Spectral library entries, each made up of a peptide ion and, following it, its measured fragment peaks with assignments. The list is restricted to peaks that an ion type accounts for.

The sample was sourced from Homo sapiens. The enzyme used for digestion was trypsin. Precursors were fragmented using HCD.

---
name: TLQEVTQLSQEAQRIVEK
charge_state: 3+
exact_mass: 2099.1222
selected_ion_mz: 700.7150
ions:
  101.071: 24  # imm Q
  102.055: 1  # imm E
  129.102: 5  # y1-H2O
  130.086: 4  # y1-NH3
  147.113: 7  # y1
  187.144: 100  # a2
  197.128: 1  # b2-H2O
  201.123: 4  # int. VT
  212.103: 2  # int. TQ-H2O
  215.139: 20  # b2
  229.118: 2  # int. EV
  230.113: 13  # int. TQ
  240.098: 3  # int. QE-H2O
  242.150: 5  # int. LQ
  258.108: 12  # int. QE
  258.144: 6  # y2-H2O
  276.155: 9  # y2
  311.171: 2  # int. VTQ-H2O
  329.181: 3  # int. VTQ
  339.166: 3  # int. QEV-H2O
  343.197: 7  # b3
  357.176: 6  # int. QEV
  371.192: 2  # int. LQE
  375.223: 5  # y3
  454.230: 1  # b4-H2O
  458.222: 3  # int. QEVT
  472.239: 5  # b4
  488.305: 2  # y4
  571.306: 3  # b5
  594.322: 10  # y10^2+
  644.411: 3  # y5
  650.864: 11  # y11^2+
  706.382: 5  # y12-NH3^2+
  714.893: 8  # y12^2+
  756.904: 3  # y13-NH3^2+
  765.416: 30  # y13^2+
  772.467: 2  # y6
  806.441: 2  # y14-NH3^2+
  814.950: 21  # y14^2+
  843.505: 5  # y7
  870.461: 5  # y15-H2O^2+
  879.472: 24  # y15^2+
  934.496: 8  # y16-H2O^2+
  934.990: 23  # y16-NH3^2+
  943.501: 27  # y16^2+
  972.545: 5  # y8
  1100.601: 5  # y9
  1187.638: 13  # y10
  1300.721: 7  # y11
  1428.778: 2  # y12
  1529.835: 3  # y13
Est. probability: 0.99

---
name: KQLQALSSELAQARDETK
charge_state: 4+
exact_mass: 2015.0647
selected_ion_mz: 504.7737
ions:
  101.071: 12  # imm Q
  102.055: 14  # imm E
  120.081: 20  # b2-H2O^2+
  129.102: 52  # y1-H2O
  130.086: 20  # y1-NH3
  147.076: 8  # int. SS-CO
  147.113: 32  # y1
  157.060: 7  # int. SS-H2O
  157.133: 7  # int. AL-CO
  173.128: 9  # int. LS-CO
  175.071: 9  # int. SS
  185.128: 6  # int. AL
  189.087: 9  # int. SE-CO
  199.071: 5  # int. SE-H2O
  200.102: 5  # int. QA
  201.123: 8  # int. LS
  217.081: 13  # int. SE
  230.149: 5  # y2-H2O
  240.134: 6  # b2-NH3
  242.149: 7  # int. QL
  248.160: 32  # y2
  249.655: 16  # b4^2+
  257.160: 5  # b2
  285.173: 5  # b5^2+
  286.103: 18  # int. SSE-H2O
  304.115: 12  # int. SSE
  313.186: 10  # int. LQA
  330.165: 5  # int. SEL
  359.192: 5  # y3-H2O
  370.246: 10  # b3
  376.720: 4  # b7-NH3^2+
  377.203: 5  # y3
  385.229: 5  # b7^2+
  424.216: 11  # y7^2+
  459.735: 31  # y8^2+
  481.275: 9  # b4-NH3
  498.305: 18  # b4
  500.267: 5  # precursor-H2O^4+
  500.515: 4  # precursor-NH3^4+
  516.277: 45  # y9^2+
  551.333: 7  # b5-H2O
  552.313: 26  # b5-NH3
  569.340: 86  # b5
  571.790: 9  # y10-H2O^2+
  580.799: 29  # y10^2+
  615.303: 9  # y11-H2O^2+
  624.315: 45  # y11^2+
  648.330: 5  # y5
  658.826: 11  # y12-H2O^2+
  667.830: 100  # y12^2+
  682.422: 13  # b6
  715.360: 4  # y13-H2O^2+
  719.368: 14  # y6
  724.376: 8  # y13^2+
  829.412: 4  # y7-H2O
  830.395: 6  # y7-NH3
  847.426: 18  # y7
  918.462: 34  # y8
  1031.542: 10  # y9
Est. probability: 0.99

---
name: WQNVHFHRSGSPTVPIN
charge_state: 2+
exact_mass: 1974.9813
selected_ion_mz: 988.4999
ions:
  133.061: 6  # y1
  159.092: 7  # imm W
  183.149: 44  # int. PI-CO
  211.144: 55  # int. PI
  242.114: 6  # int. GSP
  246.145: 10  # y2
  298.120: 6  # b2-NH3
  315.145: 16  # b2
  326.172: 11  # y3-NH3
  343.197: 89  # y3
  429.187: 16  # b3
  442.268: 8  # y4
  500.263: 8  # a4
  528.251: 11  # b4
  637.320: 5  # a5
  640.373: 5  # y6
  659.815: 8  # b11-H2O^2+
  665.313: 14  # b5
  668.818: 14  # b11^2+
  758.863: 36  # b13-H2O^2+
  767.868: 37  # b13^2+
  808.393: 45  # b14-H2O^2+
  812.382: 16  # b6
  817.401: 100  # b14^2+
  822.425: 5  # y15-H2O^2+
  856.924: 8  # b15-H2O^2+
  865.928: 18  # b15^2+
  922.479: 17  # b16^2+
  949.452: 9  # b7
  979.486: 10  # precursor-H2O^2+
  979.985: 56  # precursor-NH3^2+
  1027.554: 11  # y10
  1105.541: 8  # b8
  1106.544: 9  # b8 M+1
  1147.585: 5  # y11-NH3
  1164.609: 16  # y11
  1249.599: 5  # b10
  1294.649: 5  # y12-NH3
  1311.682: 14  # y12
  1318.604: 11  # b11-H2O
  1336.637: 8  # b11
  1431.712: 9  # y13-NH3
  1448.740: 23  # y13
  1534.720: 5  # b13
  1605.801: 35  # a14
  1616.751: 5  # b14-NH3
  1633.796: 57  # b14
  1661.844: 5  # y15
Est. probability: 0.99

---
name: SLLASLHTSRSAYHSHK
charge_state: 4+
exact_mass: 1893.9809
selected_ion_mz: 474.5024
ions:
  110.072: 25  # imm H
  129.102: 23  # y1-H2O
  130.086: 7  # y1-NH3
  147.113: 13  # y1
  173.128: 100  # a2
  201.123: 20  # b2
  254.150: 3  # int. LAS-H2O
  266.160: 4  # y2-H2O
  272.160: 6  # int. LAS
  284.172: 6  # y2
  371.203: 3  # y3
  437.548: 3  # y11^3+
  437.883: 4  # y11^3+ M+1
  504.252: 8  # y13^3+
  527.933: 11  # y14^3+
  536.762: 5  # y9^2+
  565.628: 6  # y15^3+
  587.289: 8  # y10^2+
  646.814: 7  # y11-H2O^2+
  655.822: 16  # y11^2+
  712.361: 6  # y12^2+
  746.871: 7  # y13-H2O^2+
  755.877: 17  # y13^2+
  782.383: 5  # y14-H2O^2+
  791.394: 14  # y14^2+
Est. probability: 0.99

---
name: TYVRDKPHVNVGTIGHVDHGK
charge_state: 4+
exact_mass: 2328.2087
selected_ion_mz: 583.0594
ions:
  101.108: 5  # imm K
  110.071: 100  # imm H
  129.102: 42  # y1-H2O
  130.086: 18  # y1-NH3
  136.076: 9  # imm Y
  147.113: 21  # y1
  167.093: 9  # int. GH-CO
  186.123: 20  # y2-H2O
  195.087: 16  # int. GH
  204.134: 34  # y2
  214.118: 16  # int. VN
  235.119: 9  # int. PH
  237.122: 25  # a2
  253.092: 7  # int. DH
  265.117: 10  # b2
  323.182: 6  # y3-H2O
  337.671: 10  # y6-H2O^2+
  341.192: 55  # y3
  346.677: 32  # y6^2+
  352.162: 10  # int. HVD
  375.188: 25  # y7^2+
  409.181: 11  # int. GHVD
  431.728: 6  # y8^2+
  456.218: 25  # y4
  490.259: 5  # b8-H2O^2+
  499.262: 66  # b8^2+
  501.758: 5  # y10-H2O^2+
  510.763: 8  # y10^2+
  522.940: 11  # y15^3+
  537.273: 9  # y5-H2O
  548.798: 37  # b9^2+
  551.290: 9  # y11-H2O^2+
  555.288: 47  # y5
  560.296: 7  # y11^2+
  565.640: 9  # y16^3+
  578.556: 77  # precursor-H2O^4+
  578.804: 95  # precursor-NH3^4+
  592.315: 13  # b16^3+
  597.306: 7  # b10-NH3^2+
  605.820: 14  # b10^2+
  608.316: 5  # y12-H2O^2+
  617.319: 15  # y12^2+
  625.338: 5  # b17^3+
  635.315: 31  # b5
  655.354: 16  # b11^2+
  663.681: 38  # b18^3+
  666.859: 11  # y13^2+
  675.355: 6  # b12-NH3^2+
  683.863: 26  # b12^2+
  692.347: 18  # y6
  709.367: 7  # b19^3+
  725.382: 31  # b13-H2O^2+
  728.372: 12  # b20^3+
  728.706: 20  # b20^3+ M+1
  731.352: 7  # y7-H2O
  734.384: 83  # b13^2+
  749.367: 44  # y7
  763.406: 20  # b6
  781.925: 8  # b14-H2O^2+
  790.929: 12  # b14^2+
  810.436: 8  # b15-H2O^2+
  819.440: 58  # b15^2+
  862.454: 8  # y8
  887.965: 9  # b16^2+
  963.498: 5  # y9
  995.017: 10  # b18^2+
  997.521: 6  # b8
  1020.524: 12  # y10
Est. probability: 0.99